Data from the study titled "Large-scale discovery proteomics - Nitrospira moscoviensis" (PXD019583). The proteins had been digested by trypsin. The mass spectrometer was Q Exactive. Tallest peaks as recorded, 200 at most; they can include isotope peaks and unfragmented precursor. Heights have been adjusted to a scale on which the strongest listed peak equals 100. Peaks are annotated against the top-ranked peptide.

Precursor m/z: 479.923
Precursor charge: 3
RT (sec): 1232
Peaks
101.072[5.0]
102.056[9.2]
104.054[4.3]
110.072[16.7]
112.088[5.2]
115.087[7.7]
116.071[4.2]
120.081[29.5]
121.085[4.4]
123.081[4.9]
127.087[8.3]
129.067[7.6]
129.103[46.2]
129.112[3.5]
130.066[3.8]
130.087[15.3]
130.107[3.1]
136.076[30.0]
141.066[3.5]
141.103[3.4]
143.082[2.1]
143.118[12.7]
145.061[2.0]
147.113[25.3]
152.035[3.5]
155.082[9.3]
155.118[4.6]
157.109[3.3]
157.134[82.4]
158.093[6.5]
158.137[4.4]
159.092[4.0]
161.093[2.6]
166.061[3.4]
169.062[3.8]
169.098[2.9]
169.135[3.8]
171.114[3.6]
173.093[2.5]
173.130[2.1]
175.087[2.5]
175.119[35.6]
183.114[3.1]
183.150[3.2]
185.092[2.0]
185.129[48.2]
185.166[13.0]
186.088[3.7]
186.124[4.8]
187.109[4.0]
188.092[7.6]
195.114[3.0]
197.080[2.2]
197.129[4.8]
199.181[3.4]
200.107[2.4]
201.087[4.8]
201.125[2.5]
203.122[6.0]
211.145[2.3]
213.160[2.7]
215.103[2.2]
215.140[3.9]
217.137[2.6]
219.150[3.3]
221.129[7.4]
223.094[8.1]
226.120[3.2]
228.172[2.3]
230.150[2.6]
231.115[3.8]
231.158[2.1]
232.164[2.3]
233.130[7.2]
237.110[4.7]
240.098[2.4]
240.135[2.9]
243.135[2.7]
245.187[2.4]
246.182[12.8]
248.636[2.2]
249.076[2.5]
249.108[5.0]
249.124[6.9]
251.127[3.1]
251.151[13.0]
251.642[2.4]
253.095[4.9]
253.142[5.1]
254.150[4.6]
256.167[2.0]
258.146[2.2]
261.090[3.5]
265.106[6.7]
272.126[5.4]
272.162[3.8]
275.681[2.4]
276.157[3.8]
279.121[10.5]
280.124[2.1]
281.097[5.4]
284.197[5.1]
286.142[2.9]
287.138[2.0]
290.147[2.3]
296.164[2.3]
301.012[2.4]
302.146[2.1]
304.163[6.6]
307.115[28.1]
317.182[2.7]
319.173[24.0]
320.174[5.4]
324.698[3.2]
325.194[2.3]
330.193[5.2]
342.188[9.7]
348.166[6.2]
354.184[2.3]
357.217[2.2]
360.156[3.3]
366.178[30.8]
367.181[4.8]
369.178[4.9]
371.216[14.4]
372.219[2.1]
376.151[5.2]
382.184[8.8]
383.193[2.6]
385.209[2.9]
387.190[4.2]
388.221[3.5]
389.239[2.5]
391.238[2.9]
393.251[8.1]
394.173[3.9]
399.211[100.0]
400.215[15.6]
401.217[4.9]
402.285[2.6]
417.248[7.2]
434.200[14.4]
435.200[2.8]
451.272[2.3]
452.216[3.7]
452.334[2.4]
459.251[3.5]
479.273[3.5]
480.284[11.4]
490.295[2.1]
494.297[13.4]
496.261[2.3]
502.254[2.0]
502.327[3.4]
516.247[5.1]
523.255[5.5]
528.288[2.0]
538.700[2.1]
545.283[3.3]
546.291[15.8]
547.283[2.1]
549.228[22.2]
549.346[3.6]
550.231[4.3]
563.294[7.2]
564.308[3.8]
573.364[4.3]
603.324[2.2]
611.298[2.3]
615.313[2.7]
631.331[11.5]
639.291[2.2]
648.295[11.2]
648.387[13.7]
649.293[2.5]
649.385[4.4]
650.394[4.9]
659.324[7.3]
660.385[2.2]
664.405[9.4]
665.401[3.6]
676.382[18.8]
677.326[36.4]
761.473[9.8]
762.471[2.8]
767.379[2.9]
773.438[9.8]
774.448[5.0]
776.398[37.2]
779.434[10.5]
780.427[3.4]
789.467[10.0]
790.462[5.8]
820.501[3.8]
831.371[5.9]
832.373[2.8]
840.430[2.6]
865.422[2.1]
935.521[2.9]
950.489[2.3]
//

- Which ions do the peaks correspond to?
  147.113 y1+, 246.182 y2+, 393.251 y3+, 197.129 y3++, 494.297 y4+, 664.405 y6+, 779.434 y7+, 342.188 b3+, 399.211 b4+, 200.107 b4++, 496.261 b5+, 248.636 b5++, 659.324 b6+, 831.371 b8+, 523.255 b10++, 129.103 y1-H2O+, 130.087 y1-NH3+, 228.172 y2-H2O+, 382.184 b4-NH3+, 129.112 a1+, 371.216 a4+, 631.331 a6+, 254.150 internal-GLT-H2O, 272.162 internal-GLT, 286.142 internal-DGL, 376.151 internal-PYD, 387.190 internal-DGLT, 101.072 immonium Q, 112.088 immonium R-NH3, 120.081 immonium F, 136.076 immonium Y, 121.085 immonium F 13C, 372.219 a4+ 13C, 400.215 b4+ 13C, 401.217 b4+ 13C2, 832.373 b8+ 13C

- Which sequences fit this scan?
  RGQGPYDGLTFVK
Assignment confidence: near certain

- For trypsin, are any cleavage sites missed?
  Missed after R1; count 1.